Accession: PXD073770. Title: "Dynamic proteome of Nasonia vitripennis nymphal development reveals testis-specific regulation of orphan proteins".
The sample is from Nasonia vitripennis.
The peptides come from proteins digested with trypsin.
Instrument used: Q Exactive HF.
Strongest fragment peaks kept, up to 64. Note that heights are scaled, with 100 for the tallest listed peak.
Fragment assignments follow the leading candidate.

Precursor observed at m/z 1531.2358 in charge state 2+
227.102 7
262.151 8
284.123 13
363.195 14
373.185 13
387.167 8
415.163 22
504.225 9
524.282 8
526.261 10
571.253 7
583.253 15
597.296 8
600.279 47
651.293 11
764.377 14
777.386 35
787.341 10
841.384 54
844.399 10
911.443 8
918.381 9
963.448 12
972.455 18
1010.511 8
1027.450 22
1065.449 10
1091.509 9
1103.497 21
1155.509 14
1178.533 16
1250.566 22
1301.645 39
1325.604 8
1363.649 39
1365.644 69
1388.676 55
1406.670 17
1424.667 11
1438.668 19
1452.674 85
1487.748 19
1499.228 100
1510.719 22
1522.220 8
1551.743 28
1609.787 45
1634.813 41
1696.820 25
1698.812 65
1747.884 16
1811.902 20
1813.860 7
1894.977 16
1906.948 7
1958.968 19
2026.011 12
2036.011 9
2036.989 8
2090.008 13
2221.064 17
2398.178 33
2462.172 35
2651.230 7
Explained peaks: 262.151 -> y2, 363.195 -> y3, 526.261 -> y4, 597.296 -> y5, 841.384 -> y7, 1027.450 -> y9, 1155.509 -> y10, 1365.644 -> y12, 1452.674 -> y13, 1551.743 -> y14, 1698.812 -> y15, 1811.902 -> y16, 1958.968 -> y17, 2090.008 -> y18, 2462.172 -> y21, 1438.668 -> y25++, 600.279 -> b6, 844.399 -> b8, 972.455 -> b9, 1103.497 -> b10, 1250.566 -> b11, 1363.649 -> b12, 1510.719 -> b13, 1609.787 -> b14, 1696.820 -> b15, 1906.948 -> b17, 2221.064 -> b20, 777.386 -> y7-CH4SO, 963.448 -> y9-CH4SO, 1091.509 -> y10-CH4SO, 1301.645 -> y12-CH4SO, 1388.676 -> y13-CH4SO, 1487.748 -> y14-CH4SO, 1634.813 -> y15-CH4SO, 2026.011 -> y18-CH4SO, 2398.178 -> y21-CH4SO, 1406.670 -> y25-CH4SO++, 583.253 -> b6-NH3, 1499.228 -> parent-CH4SO++, 1522.220 -> parent-H2O++, 227.102 -> PE internal, 284.123 -> PEG internal, 373.185 -> PFQ internal, 415.163 -> PEGM internal, 504.225 -> MPFQ internal, 651.293 -> PFQMF internal, 764.377 -> PFQMFI internal
Proposed peptides: {"GKPEGMPFQMFIFVSPIQGEPM[Oxidation]AYTSR": "firm"}
Mods: oxidation on M22; Molecular formula: C139H209N33O39S3; Precursor mass error: +0.7 ppm; Matched intensity: 88%; Bond coverage: 17 of 26; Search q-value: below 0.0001; Protein match: Uncharacterized protein (100118565, A0A7M6UW47); Location: 608-634; Protein's organism: Nasonia vitripennis; Measured neutral mass: 3060.457 Da; Residues whose order the peaks leave open: G1-K2, P3-M6, P7-F8, P16-I17, G19-E20, P21-M22, S26-R27